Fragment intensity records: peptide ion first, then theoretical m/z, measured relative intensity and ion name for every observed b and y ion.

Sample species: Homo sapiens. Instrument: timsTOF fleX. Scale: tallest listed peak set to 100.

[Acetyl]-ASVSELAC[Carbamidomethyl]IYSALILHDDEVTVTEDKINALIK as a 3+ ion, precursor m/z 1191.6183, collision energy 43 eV
387.187:31 = b4
516.230:44 = b5
572.832:88 = y10²⁺
629.314:62 = b6
700.351:61 = b7
799.540:42 = y7
901.973:100 = y16²⁺
973.466:32 = b9
1027.044:64 = y18²⁺
1136.529:40 = b10
1140.128:75 = y20²⁺
1175.647:47 = y21²⁺
1219.163:32 = y22²⁺
1300.695:40 = y23²⁺
1472.770:36 = y26²⁺

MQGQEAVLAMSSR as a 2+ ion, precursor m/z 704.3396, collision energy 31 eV
551.261:50 = y5
574.229:100 = b5
664.345:84 = y6
763.413:52 = y7
928.456:89 = b9
1148.573:84 = y11

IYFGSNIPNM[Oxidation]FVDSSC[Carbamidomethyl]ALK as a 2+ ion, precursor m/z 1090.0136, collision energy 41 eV
260.197:25 = y2
491.265:100 = y4
568.277:43 = b5
578.297:85 = y5
665.329:32 = y6
682.320:60 = b6
780.356:75 = y7
795.404:98 = b7
879.424:54 = y8
892.456:27 = b8
1026.492:42 = y9
1153.535:16 = b10
1173.528:47 = y10
1384.624:54 = y12
1399.672:38 = b12

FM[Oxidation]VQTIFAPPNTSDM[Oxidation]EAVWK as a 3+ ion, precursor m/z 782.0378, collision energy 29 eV
333.192:38 = y2
432.261:5 = y3
503.298:7 = y4
522.238:34 = b4
541.745:26 = y9²⁺
623.286:22 = b5
632.340:26 = y5
695.819:100 = y12²⁺
731.338:30 = y13²⁺
736.370:24 = b6
779.376:19 = y6
883.438:21 = b7
894.403:30 = y7
954.475:33 = b8
975.967:32 = y17²⁺
981.435:19 = y8
1082.482:27 = y9
1196.525:23 = y10
1262.624:15 = b11
1293.578:9 = y11
1390.631:19 = y12